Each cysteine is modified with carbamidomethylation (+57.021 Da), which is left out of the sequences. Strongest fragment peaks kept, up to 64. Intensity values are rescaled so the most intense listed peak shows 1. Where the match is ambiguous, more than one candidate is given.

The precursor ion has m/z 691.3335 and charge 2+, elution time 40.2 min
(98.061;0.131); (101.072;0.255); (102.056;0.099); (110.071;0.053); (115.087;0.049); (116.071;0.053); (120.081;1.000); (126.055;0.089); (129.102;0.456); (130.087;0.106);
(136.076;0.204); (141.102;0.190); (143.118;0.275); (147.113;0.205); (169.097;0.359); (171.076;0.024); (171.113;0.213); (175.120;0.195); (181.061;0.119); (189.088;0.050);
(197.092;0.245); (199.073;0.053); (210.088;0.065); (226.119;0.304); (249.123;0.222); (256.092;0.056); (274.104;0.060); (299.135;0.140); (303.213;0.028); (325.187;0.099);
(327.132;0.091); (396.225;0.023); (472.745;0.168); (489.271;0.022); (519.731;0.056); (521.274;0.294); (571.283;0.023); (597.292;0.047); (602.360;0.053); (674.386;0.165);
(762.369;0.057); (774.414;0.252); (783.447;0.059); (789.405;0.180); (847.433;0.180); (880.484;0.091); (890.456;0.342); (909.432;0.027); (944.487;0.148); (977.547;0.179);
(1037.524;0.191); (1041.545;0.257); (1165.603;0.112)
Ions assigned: a1 (102.056); imm(F) (120.081); y1-H2O (129.102); y1-NH3 (130.087); y1 (147.113); a2 (189.088); b2-H2O (199.073); b3-H2O (256.092); b3 (274.104); y2 (303.213); b4-H2O (327.132); y5 (674.386); y6 (789.405); y7 (890.456); y8 (1037.524); y10 (1165.603)
Possible peptides:
- ESGAFTDELERK - 99%
Modified residues: none
Chemical formula: C58H92N16O23
Theoretical neutral mass: 1380.6521 Da
Precursor error: +0.2 ppm
Intensity explained: 38%
Backbone bonds with an ion: 8 of 11
Measured neutral mass: 1380.652 Da
Residues the ladder does not order: E1-S2, E8-E10

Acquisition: Material from Arabidopsis thaliana was analysed. Conditions of this sample: strain: Col-0; material: roots; treatment: naphthyl acetic acid; dose: 5 µM; time: 3 days after treatment (17 days growth); medium: 0.3x Murashige and Skoog, 1% sucrose, liquid; extract: anti-GFP co-immunoprecipitation of crosslinked microsomes. Enzyme used for proteolysis: trypsin. For these measurements the instrument was Q Exactive.